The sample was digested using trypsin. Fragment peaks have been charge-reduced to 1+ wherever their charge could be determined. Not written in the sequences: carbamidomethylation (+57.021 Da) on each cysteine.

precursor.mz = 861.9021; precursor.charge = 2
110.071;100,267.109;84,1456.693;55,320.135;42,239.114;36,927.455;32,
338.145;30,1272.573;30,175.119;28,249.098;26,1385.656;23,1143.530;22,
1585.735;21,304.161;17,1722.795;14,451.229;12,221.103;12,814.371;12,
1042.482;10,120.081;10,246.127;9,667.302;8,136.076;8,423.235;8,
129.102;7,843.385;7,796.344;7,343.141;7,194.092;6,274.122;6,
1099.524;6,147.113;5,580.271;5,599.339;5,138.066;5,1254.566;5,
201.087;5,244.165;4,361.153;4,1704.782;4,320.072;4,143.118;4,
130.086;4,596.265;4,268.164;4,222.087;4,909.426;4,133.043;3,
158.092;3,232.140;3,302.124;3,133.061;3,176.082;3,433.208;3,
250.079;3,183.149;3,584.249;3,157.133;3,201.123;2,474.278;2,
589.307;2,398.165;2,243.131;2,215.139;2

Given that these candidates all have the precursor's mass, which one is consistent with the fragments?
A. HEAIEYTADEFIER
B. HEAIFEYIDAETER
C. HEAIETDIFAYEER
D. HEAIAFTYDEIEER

C
Counting the matched b and y ions gives 11 for A, 9 for B, 19 for C and 10 for D.

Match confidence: 0.99
Assignments:
110.07,immonium H
120.08,immonium F
136.08,immonium Y
158.09,y1-NH3
175.12,y1
201.09,int(EA)
215.14,int(IE-CO)
239.11,a2
243.13,int(IE)
249.10,b2-H2O
267.11,b2
304.16,y2
320.14,b3-H2O
338.15,b3
423.24,a4
433.21,y3
451.23,b4
580.27,b5
596.27,y4
667.30,y5
796.34,b7
814.37,y6
909.43,b8
927.46,y7
1042.48,y8
1143.53,y9
1254.57,y10-H2O
1272.57,y10
1385.66,y11
1456.69,y12
1585.74,y13
1722.80,parent